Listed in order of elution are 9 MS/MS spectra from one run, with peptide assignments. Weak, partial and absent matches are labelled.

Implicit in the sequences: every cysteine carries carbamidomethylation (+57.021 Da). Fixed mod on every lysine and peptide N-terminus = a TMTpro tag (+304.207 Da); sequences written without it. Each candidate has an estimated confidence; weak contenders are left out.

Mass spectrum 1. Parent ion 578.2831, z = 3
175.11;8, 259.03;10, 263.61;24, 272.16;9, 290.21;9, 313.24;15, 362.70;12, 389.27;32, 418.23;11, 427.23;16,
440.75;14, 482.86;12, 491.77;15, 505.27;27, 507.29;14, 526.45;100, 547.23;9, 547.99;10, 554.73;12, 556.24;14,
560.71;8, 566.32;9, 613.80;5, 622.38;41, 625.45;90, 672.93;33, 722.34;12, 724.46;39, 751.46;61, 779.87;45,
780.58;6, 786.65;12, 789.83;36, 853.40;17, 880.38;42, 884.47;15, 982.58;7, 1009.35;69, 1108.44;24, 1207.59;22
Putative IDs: {"SDDEEEVVHVDR": "confident"}
Elemental formula: C65[13C]7H114N18[15N]2O29
Intensity explained: 88%
Backbone bonds with an ion: 10 of 11
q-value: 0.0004
Observed mass: 1731.827 Da
Termini: one end was not made by the enzyme
Fragment assignments:
mz,ion
175.11,y1
290.21,y2
389.27,y3
526.45,y4
263.61,y4++
625.45,y5
313.24,y5++
724.46,y6
362.70,y6++
853.40,y7
427.23,y7++
982.58,y8
491.77,y8++
556.24,y9++
613.80,y10++
507.29,b2
622.38,b3
751.46,b4
880.38,b5
440.75,b5++
1009.35,b6
505.27,b6++
1108.44,b7
554.73,b7++
1207.59,b8
672.93,b9++
722.34,b10++
779.87,b11++
272.16,y2-H2O
418.23,y7-H2O++
482.86,y8-H2O++

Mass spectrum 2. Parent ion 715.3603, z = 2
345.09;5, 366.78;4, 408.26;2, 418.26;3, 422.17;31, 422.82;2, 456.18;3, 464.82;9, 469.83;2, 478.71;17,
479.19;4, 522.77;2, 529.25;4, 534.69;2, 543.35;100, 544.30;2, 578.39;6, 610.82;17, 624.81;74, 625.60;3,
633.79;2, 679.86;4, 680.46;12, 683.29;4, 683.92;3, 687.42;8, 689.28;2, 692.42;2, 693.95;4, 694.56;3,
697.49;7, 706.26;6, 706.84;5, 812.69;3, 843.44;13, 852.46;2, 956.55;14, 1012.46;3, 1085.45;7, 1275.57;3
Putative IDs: {"ICHQIEYY": "confident"}
Elemental formula: C59[13C]7H97N13[15N]2O18S
Intensity explained: 71%
Backbone bonds with an ion: 6 of 7
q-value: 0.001
Observed mass: 1428.706 Da
Termini: one end was not made by the enzyme
Fragment assignments:
mz,ion
345.09,y2
852.46,y6
1012.46,y7
418.26,b1
578.39,b2
843.44,b4
422.17,b4++
956.55,b5
478.71,b5++
1085.45,b6
543.35,b6++
624.81,b7++
456.18,y3-H2O
687.42,a3

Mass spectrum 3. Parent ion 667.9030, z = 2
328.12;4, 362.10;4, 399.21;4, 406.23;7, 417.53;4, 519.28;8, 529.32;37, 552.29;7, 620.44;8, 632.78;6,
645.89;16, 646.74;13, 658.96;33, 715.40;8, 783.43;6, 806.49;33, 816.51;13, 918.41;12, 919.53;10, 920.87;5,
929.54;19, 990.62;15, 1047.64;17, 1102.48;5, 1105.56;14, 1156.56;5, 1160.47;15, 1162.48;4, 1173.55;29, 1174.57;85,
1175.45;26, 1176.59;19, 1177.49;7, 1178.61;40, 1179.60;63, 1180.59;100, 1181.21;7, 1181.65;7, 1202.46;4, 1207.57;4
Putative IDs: {"TLTGELAGLR": "confident"}
Elemental formula: C52[13C]7H104N14[15N]2O18
Intensity explained: 28%
Backbone bonds with an ion: 6 of 9
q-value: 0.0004
Observed mass: 1333.791 Da
Termini: one end was not made by the enzyme
Fragment assignments:
mz,ion
529.32,y5
715.40,y7
816.51,y8
929.54,y9
406.23,b1
519.28,b2
620.44,b3
806.49,b5
990.62,b7
1047.64,b8
328.12,y3-NH3
399.21,y4-NH3
658.96,parent-H2O++

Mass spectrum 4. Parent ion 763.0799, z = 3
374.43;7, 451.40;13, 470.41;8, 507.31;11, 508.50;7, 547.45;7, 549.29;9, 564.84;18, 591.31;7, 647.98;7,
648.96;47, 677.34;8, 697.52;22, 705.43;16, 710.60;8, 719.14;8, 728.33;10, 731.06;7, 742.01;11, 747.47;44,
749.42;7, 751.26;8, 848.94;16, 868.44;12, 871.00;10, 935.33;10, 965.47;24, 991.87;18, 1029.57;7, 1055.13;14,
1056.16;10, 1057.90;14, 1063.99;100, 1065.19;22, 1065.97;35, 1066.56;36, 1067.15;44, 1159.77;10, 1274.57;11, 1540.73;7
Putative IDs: no reliable match
Observed mass: 2286.218 Da

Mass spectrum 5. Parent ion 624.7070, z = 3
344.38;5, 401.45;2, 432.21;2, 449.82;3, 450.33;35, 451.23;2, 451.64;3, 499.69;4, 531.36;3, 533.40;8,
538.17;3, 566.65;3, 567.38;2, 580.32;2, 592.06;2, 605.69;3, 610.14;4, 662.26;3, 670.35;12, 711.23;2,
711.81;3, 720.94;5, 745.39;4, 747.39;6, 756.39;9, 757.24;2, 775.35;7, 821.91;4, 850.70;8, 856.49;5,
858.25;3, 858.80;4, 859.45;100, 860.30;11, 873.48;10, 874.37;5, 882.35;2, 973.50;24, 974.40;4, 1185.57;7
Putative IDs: {"LLRPDVVLETAWR": "confident"}
Elemental formula: C80[13C]7H143N21[15N]2O22
Intensity explained: 41%
Backbone bonds with an ion: 9 of 12
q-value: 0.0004
Observed mass: 1871.099 Da
Termini: one end was not made by the enzyme
Fragment assignments:
mz,ion
432.21,y3
533.40,y4
662.26,y5
775.35,y6
973.50,y8
1185.57,y10
531.36,b2
344.38,b3++
450.33,b5++
499.69,b6++
670.35,b9++
720.94,b10++
756.39,b11++
747.39,b11-H2O++
974.40,y8 M+1

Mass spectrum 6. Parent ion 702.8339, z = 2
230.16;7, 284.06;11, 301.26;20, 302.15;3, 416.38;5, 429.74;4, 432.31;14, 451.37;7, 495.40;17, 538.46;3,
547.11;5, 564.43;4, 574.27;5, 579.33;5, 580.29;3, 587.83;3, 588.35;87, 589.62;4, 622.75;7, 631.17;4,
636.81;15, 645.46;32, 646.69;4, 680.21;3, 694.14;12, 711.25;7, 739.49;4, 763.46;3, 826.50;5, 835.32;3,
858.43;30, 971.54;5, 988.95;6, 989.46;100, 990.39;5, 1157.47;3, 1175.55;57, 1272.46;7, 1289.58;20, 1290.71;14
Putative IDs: {"NYEFMWNP": "confident"}
Elemental formula: C60[13C]7H90N12[15N]2O17S
Intensity explained: 47%
Backbone bonds with an ion: 5 of 7
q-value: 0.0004
Observed mass: 1403.653 Da
Termini: one end was not made by the enzyme
Fragment assignments:
mz,ion
230.16,y2
416.38,y3
547.11,y4
711.25,b3
858.43,b4
989.46,b5
1175.55,b6
1289.58,b7
564.43,b2-H2O
971.54,b5-H2O
1157.47,b6-H2O
990.39,b5 M+1
1290.71,b7 M+1

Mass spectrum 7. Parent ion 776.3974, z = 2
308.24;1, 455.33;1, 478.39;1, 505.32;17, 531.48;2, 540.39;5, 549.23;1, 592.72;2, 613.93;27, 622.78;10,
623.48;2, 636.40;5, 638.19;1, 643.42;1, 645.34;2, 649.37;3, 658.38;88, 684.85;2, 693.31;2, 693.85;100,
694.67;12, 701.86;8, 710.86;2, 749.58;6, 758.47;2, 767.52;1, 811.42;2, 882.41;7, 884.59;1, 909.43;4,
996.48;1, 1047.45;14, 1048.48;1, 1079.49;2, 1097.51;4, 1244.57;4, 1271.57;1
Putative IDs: {"TVPFCSTFAAF": "fairly confident"}
Elemental formula: C67[13C]7H107N13[15N]2O19S
Intensity explained: 15%
Backbone bonds with an ion: 6 of 10
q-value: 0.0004
Observed mass: 1550.780 Da
Termini: one end was not made by the enzyme
Fragment assignments:
mz,ion
1047.45,y9
505.32,b2
749.58,b4
909.43,b5
996.48,b6
1097.51,b7
1244.57,b8
1079.49,b7-H2O
1048.48,y9 M+1

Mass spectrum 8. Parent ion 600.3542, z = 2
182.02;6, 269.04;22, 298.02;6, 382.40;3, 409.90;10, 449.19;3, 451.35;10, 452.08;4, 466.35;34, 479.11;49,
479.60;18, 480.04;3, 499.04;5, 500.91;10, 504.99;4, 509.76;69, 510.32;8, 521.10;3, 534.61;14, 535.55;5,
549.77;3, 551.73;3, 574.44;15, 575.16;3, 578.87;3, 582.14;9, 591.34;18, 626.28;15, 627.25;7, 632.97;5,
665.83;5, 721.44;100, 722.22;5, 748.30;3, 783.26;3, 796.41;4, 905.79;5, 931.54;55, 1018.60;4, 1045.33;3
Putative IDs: {"VGIFPISY": "confident"}
Elemental formula: C53[13C]7H91N9[15N]2O14
Intensity explained: 53%
Backbone bonds with an ion: 5 of 7
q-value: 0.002
Observed mass: 1198.694 Da
Termini: one end was not made by the enzyme
Fragment assignments:
mz,ion
182.02,y1
269.04,y2
479.11,y4
626.28,y5
796.41,y7
574.44,b3
721.44,b4
931.54,b6
1018.60,b7
591.34,parent-H2O++
627.25,y5 M+1

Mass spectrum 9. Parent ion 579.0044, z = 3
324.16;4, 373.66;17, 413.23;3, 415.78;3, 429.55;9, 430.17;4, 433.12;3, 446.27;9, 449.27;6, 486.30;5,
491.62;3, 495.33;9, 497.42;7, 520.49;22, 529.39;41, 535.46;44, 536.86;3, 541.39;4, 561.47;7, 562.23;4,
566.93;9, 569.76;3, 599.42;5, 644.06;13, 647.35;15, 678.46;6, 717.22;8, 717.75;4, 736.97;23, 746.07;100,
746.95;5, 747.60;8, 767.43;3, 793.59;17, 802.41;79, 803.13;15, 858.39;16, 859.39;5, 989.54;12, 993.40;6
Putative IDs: {"QVDVPTLTGAFGIL": "fairly confident"}
Elemental formula: C74[13C]7H132N16[15N]2O23
Intensity explained: 64%
Backbone bonds with an ion: 7 of 13
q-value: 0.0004
Observed mass: 1733.991 Da
Termini: one end was not made by the enzyme
Fragment assignments:
mz,ion
449.27,y4
678.46,y7
989.54,y10
433.12,b1
647.35,b3
373.66,b4++
529.39,b7++
644.06,b10++
746.07,b12++
802.41,b13++
599.42,b9-H2O++
736.97,b12-H2O++
793.59,b13-H2O++
520.49,y5 or b7-H2O++

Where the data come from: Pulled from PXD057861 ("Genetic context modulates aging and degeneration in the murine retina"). Derived from Mus musculus. The sample: material: retina; mixed conditions: nine mouse strains at 4, 12 and 18 months, both sexes, plus pooled carrier channel. The proteins were cleaved with trypsin. How were the spectra acquired? On Orbitrap Eclipse, using CID. The fragment scans are low resolution (about ±0.5 m/z).